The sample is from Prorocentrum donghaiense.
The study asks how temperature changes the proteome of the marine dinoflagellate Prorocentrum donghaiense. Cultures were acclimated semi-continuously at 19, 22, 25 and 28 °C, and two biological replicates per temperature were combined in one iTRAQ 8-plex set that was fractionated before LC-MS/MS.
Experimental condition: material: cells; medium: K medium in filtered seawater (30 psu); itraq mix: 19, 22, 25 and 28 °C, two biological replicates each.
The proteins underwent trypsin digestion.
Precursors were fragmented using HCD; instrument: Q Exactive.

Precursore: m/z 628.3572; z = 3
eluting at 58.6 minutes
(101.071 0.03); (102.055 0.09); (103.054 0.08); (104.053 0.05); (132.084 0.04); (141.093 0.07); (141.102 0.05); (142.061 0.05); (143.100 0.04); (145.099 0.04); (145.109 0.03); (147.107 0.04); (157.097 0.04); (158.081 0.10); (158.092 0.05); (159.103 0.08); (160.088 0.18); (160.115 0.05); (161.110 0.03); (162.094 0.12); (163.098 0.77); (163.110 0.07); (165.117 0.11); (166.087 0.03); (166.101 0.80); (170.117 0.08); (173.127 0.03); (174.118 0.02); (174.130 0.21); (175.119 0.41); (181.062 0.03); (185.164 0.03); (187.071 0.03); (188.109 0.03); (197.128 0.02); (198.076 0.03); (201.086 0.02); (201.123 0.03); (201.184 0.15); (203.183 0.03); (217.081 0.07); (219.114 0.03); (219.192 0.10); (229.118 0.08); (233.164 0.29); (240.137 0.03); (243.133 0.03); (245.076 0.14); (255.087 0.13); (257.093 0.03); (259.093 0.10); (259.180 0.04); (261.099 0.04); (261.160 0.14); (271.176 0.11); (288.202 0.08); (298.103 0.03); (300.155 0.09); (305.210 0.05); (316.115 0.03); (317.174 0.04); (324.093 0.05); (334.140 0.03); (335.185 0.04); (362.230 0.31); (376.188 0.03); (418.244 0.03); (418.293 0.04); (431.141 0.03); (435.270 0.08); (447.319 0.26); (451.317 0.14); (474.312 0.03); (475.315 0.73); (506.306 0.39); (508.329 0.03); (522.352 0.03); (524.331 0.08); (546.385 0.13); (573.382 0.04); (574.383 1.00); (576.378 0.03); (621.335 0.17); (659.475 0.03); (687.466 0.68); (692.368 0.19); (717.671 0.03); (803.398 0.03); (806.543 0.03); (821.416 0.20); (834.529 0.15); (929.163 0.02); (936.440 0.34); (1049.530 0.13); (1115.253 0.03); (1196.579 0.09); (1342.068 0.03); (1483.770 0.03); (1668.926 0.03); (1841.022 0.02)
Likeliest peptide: (itraq8)-GLVLFIDEADAFLR, probability 99%
Mods: an iTRAQ 8-plex tag on the N-terminus
Intensity explained: 58%
Protein match: AAA+ ATPase domain-containing protein (PCOR1329_LOCUS18926, A0ABN9RCV9)
Fragment matches: 175.119 y1, 288.202 y2, 435.270 y3, 506.306 y4, 621.335 y5, 692.368 y6, 821.416 y7, 936.440 y8, 1049.530 y9, 1196.579 y10, 362.230 b1, 475.315 b2, 574.383 b3, 687.466 b4, 834.529 b5, 158.092 y1-NH3, 271.176 y2-NH3, 418.244 y3-NH3, 803.398 y7-H2O, 447.319 a2, 546.385 a3, 659.475 a4, 806.543 a5, 187.071 int AD, 201.086 int EA, 201.123 int ID-CO, 217.081 int DE-CO, 219.114 int AF, 229.118 int ID, 233.164 int LF-CO, 245.076 int DE, 261.160 int LF, 298.103 int DEA-H2O, 316.115 int DEA, 334.140 int DAF, 376.188 int FID, 431.141 int DEAD, 102.055 imm. E, 305.210 intact tag